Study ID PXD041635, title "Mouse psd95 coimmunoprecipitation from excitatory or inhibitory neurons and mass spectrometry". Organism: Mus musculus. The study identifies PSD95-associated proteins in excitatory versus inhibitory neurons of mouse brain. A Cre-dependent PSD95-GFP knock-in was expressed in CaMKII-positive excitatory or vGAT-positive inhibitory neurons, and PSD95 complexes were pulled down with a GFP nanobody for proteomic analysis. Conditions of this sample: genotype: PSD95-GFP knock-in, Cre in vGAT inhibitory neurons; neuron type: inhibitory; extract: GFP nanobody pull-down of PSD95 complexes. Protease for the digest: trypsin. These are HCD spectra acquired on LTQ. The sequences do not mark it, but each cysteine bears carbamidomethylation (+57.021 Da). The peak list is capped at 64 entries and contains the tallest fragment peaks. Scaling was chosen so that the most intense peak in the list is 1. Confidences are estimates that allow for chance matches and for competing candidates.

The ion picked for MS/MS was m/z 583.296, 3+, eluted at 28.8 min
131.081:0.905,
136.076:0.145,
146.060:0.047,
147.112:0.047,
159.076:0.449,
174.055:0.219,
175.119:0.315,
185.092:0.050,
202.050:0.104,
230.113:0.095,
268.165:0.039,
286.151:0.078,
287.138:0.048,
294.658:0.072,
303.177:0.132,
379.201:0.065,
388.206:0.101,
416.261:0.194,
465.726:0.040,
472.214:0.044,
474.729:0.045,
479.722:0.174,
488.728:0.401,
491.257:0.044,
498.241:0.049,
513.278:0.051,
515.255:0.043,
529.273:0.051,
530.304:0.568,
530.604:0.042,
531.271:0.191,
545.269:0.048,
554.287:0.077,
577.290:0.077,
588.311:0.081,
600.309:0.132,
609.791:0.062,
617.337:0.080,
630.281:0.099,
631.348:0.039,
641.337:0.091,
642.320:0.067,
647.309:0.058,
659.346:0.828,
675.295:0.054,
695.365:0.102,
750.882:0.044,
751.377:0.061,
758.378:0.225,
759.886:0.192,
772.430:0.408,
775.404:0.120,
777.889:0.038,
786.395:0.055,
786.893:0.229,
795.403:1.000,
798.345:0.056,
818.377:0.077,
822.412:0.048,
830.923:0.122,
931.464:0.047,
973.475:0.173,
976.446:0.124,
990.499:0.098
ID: SAAERDKW(+31.99)IENLQR
Reliability: strong, 90%
PTMs: dioxidation on W8; Formula: C73H118N24O26; Monoisotopic mass: 1746.8649 Da; Cleavages seen: 13 of 13; Protein: Ras/Rap GTPase-activating protein SynGAP (Syngap1, F6SEU4); Protein positions: 235-248; Residues the ladder does not order: none
What each peak is:
a2: 131.081
b2: 159.076
y1: 175.119
b3: 230.113
y2-NH3: 286.151
y2: 303.177
y3: 416.261
AERD internal: 472.214
b8-H2O^2: 479.722
b8^2: 488.728
y4-NH3: 513.278
b5: 515.255
ERDK internal: 529.273
y4: 530.304
y12^3: 530.604
b9^2: 545.269
y13^3: 554.287
prec-H2O^3: 577.290
b10^2: 609.791
b6: 630.281
y5-H2O: 641.337
y5-NH3: 642.320
y5: 659.346
y10^2: 695.365
y11-H2O^2: 750.882
y11-NH3^2: 751.377
b7: 758.378
y11^2: 759.886
y6: 772.430
y12-H2O^2: 786.395
y12-NH3^2: 786.893
y12^2: 795.403
y13-NH3^2: 822.412
y13^2: 830.923
y7-NH3: 973.475
b8: 976.446
y7: 990.499